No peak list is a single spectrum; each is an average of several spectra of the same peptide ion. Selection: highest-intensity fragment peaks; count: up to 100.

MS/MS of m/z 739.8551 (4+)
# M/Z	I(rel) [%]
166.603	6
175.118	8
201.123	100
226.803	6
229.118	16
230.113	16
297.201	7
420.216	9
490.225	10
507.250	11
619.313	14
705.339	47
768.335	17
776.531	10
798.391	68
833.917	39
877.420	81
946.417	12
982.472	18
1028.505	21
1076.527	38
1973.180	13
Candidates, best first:
* DIQ[Deamidated]MTQSPSTLSASVGDRVTITC[Carbamidomethyl]SASSR, 0.45
* DIQMTQ[Deamidated]SPSTLSASVGDRVTITC[Carbamidomethyl]SASSR, 0.40
Ions assigned (first sequence):
- y(1), 175.12
- y(4), 420.22
- y(5), 507.25
- y(7), 768.34
- y(9), 982.47
- y(11)++, 619.31
- y(13)++, 705.34
- y(15)++, 798.39
- y(16)++, 833.92
- y(17)++, 877.42
- y(21)++, 1076.53
- b(2), 229.12
- y(5)-NH3, 490.23
- a(2), 201.12
- int TQ, 230.11

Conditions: Fragmentation | HCD.